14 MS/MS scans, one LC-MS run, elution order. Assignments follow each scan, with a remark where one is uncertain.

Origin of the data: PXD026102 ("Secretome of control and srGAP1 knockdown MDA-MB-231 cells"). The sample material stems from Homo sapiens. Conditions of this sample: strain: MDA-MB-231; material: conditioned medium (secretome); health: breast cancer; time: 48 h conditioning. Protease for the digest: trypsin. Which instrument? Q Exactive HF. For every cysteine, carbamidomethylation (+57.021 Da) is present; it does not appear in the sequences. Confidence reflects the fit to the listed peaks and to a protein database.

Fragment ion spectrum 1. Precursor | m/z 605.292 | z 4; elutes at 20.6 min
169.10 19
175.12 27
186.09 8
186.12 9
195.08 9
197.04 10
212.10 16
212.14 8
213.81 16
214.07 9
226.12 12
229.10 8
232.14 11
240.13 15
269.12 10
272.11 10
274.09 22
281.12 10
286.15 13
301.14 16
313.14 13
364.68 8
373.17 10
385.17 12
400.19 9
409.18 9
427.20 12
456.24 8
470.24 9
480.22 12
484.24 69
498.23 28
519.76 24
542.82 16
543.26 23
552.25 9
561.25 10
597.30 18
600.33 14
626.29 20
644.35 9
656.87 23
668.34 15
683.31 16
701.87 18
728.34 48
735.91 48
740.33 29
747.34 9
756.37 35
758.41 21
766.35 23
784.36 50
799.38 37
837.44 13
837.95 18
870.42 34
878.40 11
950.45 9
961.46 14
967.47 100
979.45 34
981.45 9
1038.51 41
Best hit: ERQPDGTPGGSGAAVAPAAGQGSHSR - strong, 90%
Ion assignments: 175.12 y1+; 543.26 y5+; 728.34 y7+; 364.68 y7++; 799.38 y8+; 400.19 y8++; 870.42 y9+; 967.47 y10+; 484.24 y10++; 1038.51 y11+; 519.76 y11++; 286.15 b2+; 626.29 b5+; 683.31 b6+; 784.36 b7+; 498.23 b10++; 427.20 y9-NH3++; 950.45 y10-NH3+; 269.12 b2-NH3+; 766.35 b7-H2O+; 561.25 b12-H2O++; 756.37 a7+; 169.10 int AP; 186.09 int GQ; 212.10 int PGG; 226.12 int QP; 240.13 int APA

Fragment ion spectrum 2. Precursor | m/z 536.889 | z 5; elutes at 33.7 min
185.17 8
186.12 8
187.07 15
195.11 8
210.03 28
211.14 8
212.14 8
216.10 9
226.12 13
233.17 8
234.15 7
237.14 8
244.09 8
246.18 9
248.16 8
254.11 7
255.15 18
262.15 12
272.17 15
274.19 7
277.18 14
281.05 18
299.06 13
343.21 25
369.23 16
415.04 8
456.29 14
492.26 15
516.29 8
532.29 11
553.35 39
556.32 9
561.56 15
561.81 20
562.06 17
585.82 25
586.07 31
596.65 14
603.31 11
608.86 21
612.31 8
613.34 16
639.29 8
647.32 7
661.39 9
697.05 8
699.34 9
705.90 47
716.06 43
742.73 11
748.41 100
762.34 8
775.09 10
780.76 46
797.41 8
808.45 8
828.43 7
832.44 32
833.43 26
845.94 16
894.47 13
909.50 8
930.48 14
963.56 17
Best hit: DAGPPPGAAPRPADGHPRPLAEPLAPR - very strong, 99%
Ion assignments: 272.17 y2+; 343.21 y3+; 456.29 y4+; 553.35 y5+; 277.18 y5++; 963.56 y9+; 608.86 y11++; 705.90 y13++; 697.05 y20+++; 716.06 y21+++; 748.41 y22+++; 780.76 y23+++; 187.07 b2+; 244.09 b3+; 255.15 y2-NH3+; 216.10 a3+; 195.11 int PP; 211.14 int PL; 226.12 int AGP
Probably mixed in: TKSTGGAPTFNVTVTK, 3+, precursor 536.96. Ions: 248.16 y2+; 603.31 b7+; 661.39 y6+; 808.45 y7+; 909.50 y8+

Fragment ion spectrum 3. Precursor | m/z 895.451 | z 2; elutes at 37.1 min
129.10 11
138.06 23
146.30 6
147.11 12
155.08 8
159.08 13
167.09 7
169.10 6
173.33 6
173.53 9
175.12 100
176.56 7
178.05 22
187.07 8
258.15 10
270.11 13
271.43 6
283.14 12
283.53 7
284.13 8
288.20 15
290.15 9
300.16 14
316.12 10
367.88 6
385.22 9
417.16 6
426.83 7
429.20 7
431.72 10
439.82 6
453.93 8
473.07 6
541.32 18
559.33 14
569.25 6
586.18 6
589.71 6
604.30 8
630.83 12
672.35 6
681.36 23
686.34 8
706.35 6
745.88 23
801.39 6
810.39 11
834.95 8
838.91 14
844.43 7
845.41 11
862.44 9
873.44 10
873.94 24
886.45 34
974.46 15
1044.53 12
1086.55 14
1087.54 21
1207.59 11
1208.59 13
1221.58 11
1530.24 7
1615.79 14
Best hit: IGEETGVIETSDRLDR - very strong, 99%
Ion assignments: 175.12 y1+; 290.15 y2+; 559.33 y4+; 862.44 y7+; 630.83 y11++; 681.36 y12++; 745.88 y13++; 810.39 y14++; 838.91 y15++; 300.16 b3+; 429.20 b4+; 686.34 b7+; 1615.79 b15+; 385.22 y3-H2O+; 541.32 y4-H2O+; 844.43 y7-H2O+; 845.41 y7-NH3+; 974.46 y8-NH3+; 1086.55 y9-H2O+; 1087.54 y9-NH3+; 672.35 y12-H2O++; 801.39 y14-H2O++; 569.25 b6-H2O+; 886.45 precursor-H2O++; 159.08 int TG; 187.07 int GE; 258.15 int TGV; 316.12 int GEE; 417.16 int GEET

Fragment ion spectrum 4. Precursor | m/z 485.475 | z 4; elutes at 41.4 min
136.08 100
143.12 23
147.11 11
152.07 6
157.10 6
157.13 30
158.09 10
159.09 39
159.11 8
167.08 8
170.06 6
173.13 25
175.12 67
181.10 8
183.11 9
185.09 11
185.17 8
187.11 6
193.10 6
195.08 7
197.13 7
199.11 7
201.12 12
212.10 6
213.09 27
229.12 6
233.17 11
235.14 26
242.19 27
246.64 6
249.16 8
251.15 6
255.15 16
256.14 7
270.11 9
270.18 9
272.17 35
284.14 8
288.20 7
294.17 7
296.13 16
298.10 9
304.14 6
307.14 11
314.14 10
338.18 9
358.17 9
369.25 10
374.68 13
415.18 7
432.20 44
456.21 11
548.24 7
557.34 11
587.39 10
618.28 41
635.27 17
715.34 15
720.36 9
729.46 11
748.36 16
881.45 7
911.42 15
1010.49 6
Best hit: SIHCHLYPDTPWCPR - very strong, 99%
Ion assignments: 175.12 y1+; 272.17 y2+; 432.20 y3+; 618.28 y4+; 715.34 y5+; 358.17 y5++; 201.12 b2+; 338.18 b3+; 635.27 b5+; 748.36 b6+; 374.68 b6++; 911.42 b7+; 456.21 b7++; 158.09 y1-NH3+; 255.15 y2-NH3+; 415.18 y3-NH3+; 183.11 b2-H2O+; 173.13 a2+; 720.36 a6+; 181.10 int TP-H2O; 185.09 int PD-CO; 199.11 int TP; 213.09 int PD; 251.15 int IH; 256.14 int PW-CO; 284.14 int PW; 296.13 int PDT-H2O; 298.10 int HC; 314.14 int PDT; 548.24 int IHCH; 136.08 Imm-Y; 159.09 Imm-W

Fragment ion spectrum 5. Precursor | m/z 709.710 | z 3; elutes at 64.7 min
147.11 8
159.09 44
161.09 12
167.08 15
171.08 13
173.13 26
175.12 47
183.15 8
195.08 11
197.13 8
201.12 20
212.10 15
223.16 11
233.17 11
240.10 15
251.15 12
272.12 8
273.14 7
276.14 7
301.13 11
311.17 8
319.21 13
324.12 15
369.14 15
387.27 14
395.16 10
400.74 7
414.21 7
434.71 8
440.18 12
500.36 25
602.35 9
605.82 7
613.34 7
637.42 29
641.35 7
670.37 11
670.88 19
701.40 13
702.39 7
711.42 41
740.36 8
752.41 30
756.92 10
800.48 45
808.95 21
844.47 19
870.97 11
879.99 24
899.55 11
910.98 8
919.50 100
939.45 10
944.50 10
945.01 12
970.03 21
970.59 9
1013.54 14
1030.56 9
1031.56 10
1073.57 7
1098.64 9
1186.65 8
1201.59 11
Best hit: TSTPLDREEQAVYHLLVR - strong, 90%
Ion assignments: 175.12 y1+; 387.27 y3+; 500.36 y4+; 637.42 y5+; 319.21 y5++; 800.48 y6+; 400.74 y6++; 899.55 y7+; 970.59 y8+; 1098.64 y9+; 756.92 y12++; 870.97 y14++; 919.50 y15++; 613.34 y15+++; 970.03 y16++; 1013.54 y17++; 910.98 y15-NH3++; 171.08 b2-H2O+; 272.12 b3-H2O+; 161.09 a2+; 223.16 int HL-CO; 251.15 int HL; 273.14 int YH-CO; 301.13 int YH; 414.21 int YHL; 740.36 int PLDREE

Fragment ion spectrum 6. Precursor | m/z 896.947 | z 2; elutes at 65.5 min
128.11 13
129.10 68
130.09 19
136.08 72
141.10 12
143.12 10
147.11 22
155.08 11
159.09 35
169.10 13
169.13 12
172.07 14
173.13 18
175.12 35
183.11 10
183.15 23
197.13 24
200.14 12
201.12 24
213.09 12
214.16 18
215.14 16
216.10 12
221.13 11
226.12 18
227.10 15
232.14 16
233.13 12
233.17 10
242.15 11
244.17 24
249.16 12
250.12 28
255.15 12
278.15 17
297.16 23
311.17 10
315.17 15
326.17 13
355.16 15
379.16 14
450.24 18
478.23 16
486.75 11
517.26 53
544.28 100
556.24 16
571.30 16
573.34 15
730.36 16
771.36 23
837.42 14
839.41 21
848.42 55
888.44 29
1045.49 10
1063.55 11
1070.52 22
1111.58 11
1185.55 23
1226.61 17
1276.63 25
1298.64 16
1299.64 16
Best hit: VTNYLDWIRDNMRP - strong, 90%
Ion assignments: 517.26 y4+; 544.28 y8++; 201.12 b2+; 315.17 b3+; 478.23 b4+; 1276.63 b10+; 839.41 b13++; 255.15 y2-NH3+; 771.36 y6-NH3+; 1070.52 y8-NH3+; 1185.55 y9-NH3+; 1298.64 y10-NH3+; 183.11 b2-H2O+; 297.16 b3-H2O+; 173.13 a2+; 450.24 a4+; 888.44 precursor-NH3++; 216.10 int TN; 379.16 int TNY; 571.30 int DWIR; 136.08 Imm-Y; 159.09 Imm-W; 1299.64 y10-NH3+ iso1

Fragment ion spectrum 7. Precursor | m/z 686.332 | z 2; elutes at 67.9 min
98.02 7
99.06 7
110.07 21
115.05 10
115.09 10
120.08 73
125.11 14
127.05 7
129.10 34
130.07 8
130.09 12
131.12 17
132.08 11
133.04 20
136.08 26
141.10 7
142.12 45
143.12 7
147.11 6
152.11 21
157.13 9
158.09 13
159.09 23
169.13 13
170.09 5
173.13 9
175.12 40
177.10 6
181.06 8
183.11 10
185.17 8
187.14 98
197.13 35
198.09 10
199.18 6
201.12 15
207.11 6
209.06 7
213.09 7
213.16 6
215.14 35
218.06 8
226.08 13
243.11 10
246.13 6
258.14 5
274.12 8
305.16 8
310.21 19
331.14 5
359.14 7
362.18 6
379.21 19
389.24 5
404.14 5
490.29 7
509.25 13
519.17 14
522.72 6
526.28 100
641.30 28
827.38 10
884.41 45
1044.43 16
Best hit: LTICGWDFGFR - very strong, 99%
Ion assignments: 175.12 y1+; 379.21 y3+; 526.28 y4+; 641.30 y5+; 827.38 y6+; 884.41 y7+; 1044.43 y8+; 522.72 y8++; 215.14 b2+; 158.09 y1-NH3+; 305.16 y2-NH3+; 362.18 y3-NH3+; 509.25 y4-NH3+; 197.13 b2-H2O+; 310.21 b3-H2O+; 187.14 a2+; 218.06 int CG; 246.13 int IC-CO; 274.12 int IC; 331.14 int ICG; 359.14 int GWD; 404.14 int CGW; 519.17 int CGWD; 120.08 Imm-F; 133.04 Imm-C(cam); 159.09 Imm-W

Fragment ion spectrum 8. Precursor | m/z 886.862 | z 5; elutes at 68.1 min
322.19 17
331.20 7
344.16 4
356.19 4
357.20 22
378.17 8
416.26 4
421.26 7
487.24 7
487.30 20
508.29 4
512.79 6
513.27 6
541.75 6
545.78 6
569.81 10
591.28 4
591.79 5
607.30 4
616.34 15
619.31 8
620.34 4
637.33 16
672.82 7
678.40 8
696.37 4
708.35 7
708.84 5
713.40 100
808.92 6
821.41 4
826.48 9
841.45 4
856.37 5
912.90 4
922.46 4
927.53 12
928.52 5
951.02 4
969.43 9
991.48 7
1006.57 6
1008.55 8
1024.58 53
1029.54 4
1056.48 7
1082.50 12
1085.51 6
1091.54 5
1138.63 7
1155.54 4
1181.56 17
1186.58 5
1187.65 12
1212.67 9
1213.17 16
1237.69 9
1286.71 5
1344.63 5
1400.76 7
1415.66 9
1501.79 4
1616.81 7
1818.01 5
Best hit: LAHVSEPSTCVYALTFETPLVCHPHALLVYPTLPEALQR - very strong, 99%
Ion assignments: 416.26 y3+; 487.30 y4+; 616.34 y5+; 713.40 y6+; 357.20 y6++; 826.48 y7+; 927.53 y8+; 1024.58 y9+; 512.79 y9++; 1187.65 y10+; 1286.71 y11+; 1818.01 y16+; 1212.67 y21++; 322.19 b3+; 421.26 b4+; 508.29 b5+; 637.33 b6+; 821.41 b8+; 922.46 b9+; 1082.50 b10+; 541.75 b10++; 1181.56 b11+; 591.28 b11++; 1344.63 b12+; 672.82 b12++; 1415.66 b13+; 696.37 y6-NH3+; 1006.57 y9-H2O+; 378.17 int TFE; 607.30 int PLVCH; 591.79 b11++ iso1; 1213.17 y21++ iso1

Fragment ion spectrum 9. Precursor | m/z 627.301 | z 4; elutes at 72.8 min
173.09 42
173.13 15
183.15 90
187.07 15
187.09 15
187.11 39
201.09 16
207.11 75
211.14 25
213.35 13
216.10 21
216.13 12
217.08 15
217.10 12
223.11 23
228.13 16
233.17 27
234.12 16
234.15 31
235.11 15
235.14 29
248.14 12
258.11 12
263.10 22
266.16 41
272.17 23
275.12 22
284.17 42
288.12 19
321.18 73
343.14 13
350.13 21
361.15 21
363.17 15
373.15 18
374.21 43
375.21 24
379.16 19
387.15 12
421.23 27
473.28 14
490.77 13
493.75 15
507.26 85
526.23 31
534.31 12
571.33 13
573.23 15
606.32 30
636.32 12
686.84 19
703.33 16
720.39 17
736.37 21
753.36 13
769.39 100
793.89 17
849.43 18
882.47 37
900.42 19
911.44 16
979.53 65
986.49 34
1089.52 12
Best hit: AEGEWLSFDVTDAVHEWLHHK - very strong, 99%
Ion assignments: 284.17 y2+; 421.23 y3+; 534.31 y4+; 720.39 y5+; 849.43 y6+; 986.49 y7+; 493.75 y7++; 636.32 y10++; 686.84 y11++; 736.37 y12++; 793.89 y13++; 201.09 b2+; 258.11 b3+; 387.15 b4+; 573.23 b5+; 266.16 y2-H2O+; 173.09 a2+
Probably mixed in: YSQFINFPIYVWSSK, 3+, precursor 626.99. Ions: 234.15 y2+; 321.18 y3+; 379.16 b3+; 507.26 y4+; 526.23 b4+; 606.32 y5+; 753.36 b6+; 769.39 y6+; 882.47 y7+; 900.42 b7+; 979.53 y8+

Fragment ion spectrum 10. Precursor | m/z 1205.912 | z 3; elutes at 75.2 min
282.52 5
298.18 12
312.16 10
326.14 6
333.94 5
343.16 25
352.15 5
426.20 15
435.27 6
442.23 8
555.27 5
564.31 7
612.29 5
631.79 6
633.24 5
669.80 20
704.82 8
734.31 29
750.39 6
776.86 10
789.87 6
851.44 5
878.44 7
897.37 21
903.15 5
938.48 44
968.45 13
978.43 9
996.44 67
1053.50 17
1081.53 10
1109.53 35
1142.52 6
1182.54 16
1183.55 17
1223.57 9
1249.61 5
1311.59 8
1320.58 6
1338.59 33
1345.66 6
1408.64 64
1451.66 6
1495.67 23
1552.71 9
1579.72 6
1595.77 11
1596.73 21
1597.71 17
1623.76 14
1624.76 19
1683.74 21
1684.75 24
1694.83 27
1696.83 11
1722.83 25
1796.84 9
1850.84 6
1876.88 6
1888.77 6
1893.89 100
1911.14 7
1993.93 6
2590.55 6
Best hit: EGREFDYVINDLTAVPISTSPEEDSTWEFLR - very strong, 99%
Ion assignments: 435.27 y3+; 564.31 y4+; 750.39 y5+; 851.44 y6+; 938.48 y7+; 1053.50 y8+; 1182.54 y9+; 1311.59 y10+; 1408.64 y11+; 704.82 y11++; 1495.67 y12+; 1596.73 y13+; 1683.74 y14+; 1796.84 y15+; 1893.89 y16+; 734.31 b6+; 897.37 b7+; 996.44 b8+; 1109.53 b9+; 555.27 b9++; 1223.57 b10+; 612.29 b10++; 1338.59 b11+; 669.80 b11++; 1552.71 b13+; 776.86 b13++; 1623.76 b14+; 1722.83 b15+; 1876.88 y16-NH3+; 978.43 b8-H2O+; 1320.58 b11-H2O+; 968.45 a8+; 1081.53 a9+; 1595.77 a14+; 1694.83 a15+; 298.18 int PIS; 343.16 int IND; 442.23 int VIND; 1183.55 y9+ iso1; 1624.76 b14+ iso1; 1684.75 y14+ iso1

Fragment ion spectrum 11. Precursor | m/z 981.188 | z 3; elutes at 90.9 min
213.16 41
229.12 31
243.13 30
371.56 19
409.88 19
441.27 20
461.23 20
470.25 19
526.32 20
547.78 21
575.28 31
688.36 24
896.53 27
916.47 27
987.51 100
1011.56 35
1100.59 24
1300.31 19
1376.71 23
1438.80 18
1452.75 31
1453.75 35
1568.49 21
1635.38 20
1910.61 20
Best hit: VLVEWLRDPSQELEFIADILNQDAK - very strong, 99%
Ion assignments: 461.23 y4+; 575.28 y5+; 688.36 y6+; 916.47 y8+; 987.51 y9+; 1100.59 y10+; 1376.71 y12+; 213.16 b2+; 441.27 b4+; 896.53 b7+; 1011.56 b8+; 1452.75 b12+; 229.12 int VE; 243.13 int EL; 1453.75 b12+ iso1

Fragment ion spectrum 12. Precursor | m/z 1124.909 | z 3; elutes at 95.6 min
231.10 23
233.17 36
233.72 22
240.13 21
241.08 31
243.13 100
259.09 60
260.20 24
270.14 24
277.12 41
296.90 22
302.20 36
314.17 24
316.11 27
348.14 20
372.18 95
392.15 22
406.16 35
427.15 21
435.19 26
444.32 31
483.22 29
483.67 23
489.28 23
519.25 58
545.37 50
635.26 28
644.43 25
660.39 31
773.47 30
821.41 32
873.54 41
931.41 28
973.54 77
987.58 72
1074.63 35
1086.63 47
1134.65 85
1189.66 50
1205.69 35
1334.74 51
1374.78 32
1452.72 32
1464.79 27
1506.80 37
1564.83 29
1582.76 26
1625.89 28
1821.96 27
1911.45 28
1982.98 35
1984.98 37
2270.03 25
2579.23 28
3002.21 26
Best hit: IEEFLSSFEEKIENLTEEAFNTQVTALIK - very strong, 99%
Ion assignments: 260.20 y2+; 444.32 y4+; 545.37 y5+; 644.43 y6+; 873.54 y8+; 987.58 y9+; 1134.65 y10+; 1205.69 y11+; 1334.74 y12+; 1564.83 y14+; 243.13 b2+; 372.18 b3+; 519.25 b4+; 1452.72 b12+; 406.16 int EEF

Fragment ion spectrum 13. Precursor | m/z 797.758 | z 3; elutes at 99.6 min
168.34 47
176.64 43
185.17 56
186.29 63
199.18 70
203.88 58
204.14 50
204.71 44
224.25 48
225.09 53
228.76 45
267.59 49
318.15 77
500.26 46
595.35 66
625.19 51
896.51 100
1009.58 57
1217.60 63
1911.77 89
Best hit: VDLFM(+15.99)GQFSEVLLTSISTFIK - weak, 60%
Ion assignments: 204.14 y3++; 595.35 y5+; 896.51 y8+; 1009.58 y9+

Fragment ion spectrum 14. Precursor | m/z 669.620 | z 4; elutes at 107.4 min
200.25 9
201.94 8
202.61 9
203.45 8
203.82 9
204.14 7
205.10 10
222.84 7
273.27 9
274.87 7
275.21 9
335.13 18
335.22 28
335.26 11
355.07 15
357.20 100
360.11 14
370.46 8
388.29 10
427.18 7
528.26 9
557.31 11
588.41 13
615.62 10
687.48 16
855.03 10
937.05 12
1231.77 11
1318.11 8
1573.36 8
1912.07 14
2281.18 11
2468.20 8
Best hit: MTDDELVYNIHLAVNFLVSLLKK - strong, 90%
Ion assignments: 275.21 y2+; 388.29 y3+; 588.41 y5+; 687.48 y6+; 1231.77 y11+; 855.03 y15++; 205.10 a2+